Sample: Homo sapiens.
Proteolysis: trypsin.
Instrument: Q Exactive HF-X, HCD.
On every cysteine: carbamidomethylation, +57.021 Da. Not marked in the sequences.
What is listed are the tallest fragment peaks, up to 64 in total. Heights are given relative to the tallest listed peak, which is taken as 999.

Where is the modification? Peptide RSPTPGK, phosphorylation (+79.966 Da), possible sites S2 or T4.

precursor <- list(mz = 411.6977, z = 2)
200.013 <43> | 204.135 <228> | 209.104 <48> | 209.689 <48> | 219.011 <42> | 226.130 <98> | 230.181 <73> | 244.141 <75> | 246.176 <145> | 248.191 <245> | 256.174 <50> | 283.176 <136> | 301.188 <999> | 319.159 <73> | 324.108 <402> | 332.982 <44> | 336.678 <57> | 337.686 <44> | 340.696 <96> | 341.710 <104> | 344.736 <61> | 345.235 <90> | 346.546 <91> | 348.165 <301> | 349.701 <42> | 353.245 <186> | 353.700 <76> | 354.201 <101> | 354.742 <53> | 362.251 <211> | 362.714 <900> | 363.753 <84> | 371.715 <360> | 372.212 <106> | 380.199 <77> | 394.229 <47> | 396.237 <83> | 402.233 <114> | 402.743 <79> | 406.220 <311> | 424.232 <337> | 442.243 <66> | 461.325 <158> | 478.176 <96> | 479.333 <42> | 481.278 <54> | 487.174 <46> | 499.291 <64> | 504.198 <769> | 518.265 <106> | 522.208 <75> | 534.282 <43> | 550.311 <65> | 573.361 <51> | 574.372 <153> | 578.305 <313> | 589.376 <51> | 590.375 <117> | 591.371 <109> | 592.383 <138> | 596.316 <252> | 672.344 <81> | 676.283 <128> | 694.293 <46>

site: S2 | peptide: RS[Phospho]PTPGK. The ion evidence from b2 at 324.108, y4 at 402.233 and y5 at 499.291 matches a modified S2 and not a modification on T4.

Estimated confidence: probable
Peak assignments:
  204.14 y2
  301.19 y3
  402.23 y4
  499.29 y5
  324.11 b2
  522.21 b4
  676.28 b6
  283.18 y3-H2O
  481.28 y5-H2O
  226.13 b2-H3PO4
  424.23 b4-H3PO4
  504.20 b4-H2O
  578.31 b6-H3PO4